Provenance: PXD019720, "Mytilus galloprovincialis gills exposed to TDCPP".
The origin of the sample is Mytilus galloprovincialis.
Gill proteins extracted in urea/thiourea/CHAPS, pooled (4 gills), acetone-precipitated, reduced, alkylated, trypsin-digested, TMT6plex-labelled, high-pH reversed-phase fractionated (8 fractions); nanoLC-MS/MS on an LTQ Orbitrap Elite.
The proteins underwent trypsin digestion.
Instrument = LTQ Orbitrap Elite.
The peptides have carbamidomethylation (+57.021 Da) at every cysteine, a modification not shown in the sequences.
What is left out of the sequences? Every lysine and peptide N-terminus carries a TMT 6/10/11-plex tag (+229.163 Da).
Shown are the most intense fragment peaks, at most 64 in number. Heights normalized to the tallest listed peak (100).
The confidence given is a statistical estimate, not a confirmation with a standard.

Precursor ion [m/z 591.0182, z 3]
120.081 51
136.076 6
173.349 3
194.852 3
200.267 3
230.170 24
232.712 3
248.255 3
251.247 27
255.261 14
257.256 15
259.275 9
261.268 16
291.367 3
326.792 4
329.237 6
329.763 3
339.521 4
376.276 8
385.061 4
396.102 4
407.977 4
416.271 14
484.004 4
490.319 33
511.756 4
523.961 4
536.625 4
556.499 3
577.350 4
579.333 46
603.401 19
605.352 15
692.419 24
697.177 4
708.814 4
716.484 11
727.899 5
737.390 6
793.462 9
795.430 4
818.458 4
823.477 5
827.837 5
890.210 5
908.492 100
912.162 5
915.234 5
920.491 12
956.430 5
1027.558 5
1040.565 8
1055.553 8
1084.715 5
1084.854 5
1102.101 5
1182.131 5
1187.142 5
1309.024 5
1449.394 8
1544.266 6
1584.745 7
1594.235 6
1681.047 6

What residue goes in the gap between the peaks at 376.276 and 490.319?
Here the gap is 114.043, a match for asparagine (N) with its residue mass of 114.043.

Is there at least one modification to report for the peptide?
Modifications to report: none.

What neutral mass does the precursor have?
1770.033 Da, from (m/z − 1.00728) × 3.

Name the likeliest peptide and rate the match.
SVYITDFLLNK 0.98

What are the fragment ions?
376.28 is y1; 490.32 is y2; 603.40 is y3; 716.48 is y4; 416.27 is b2; 579.33 is b3; 692.42 is b4; 793.46 is b5; 908.49 is b6; 1055.55 is b7; 120.08 is imm. F; 136.08 is imm. Y; 230.17 is tag ion

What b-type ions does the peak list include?
b2, b3, b4, b5, b6 and b7.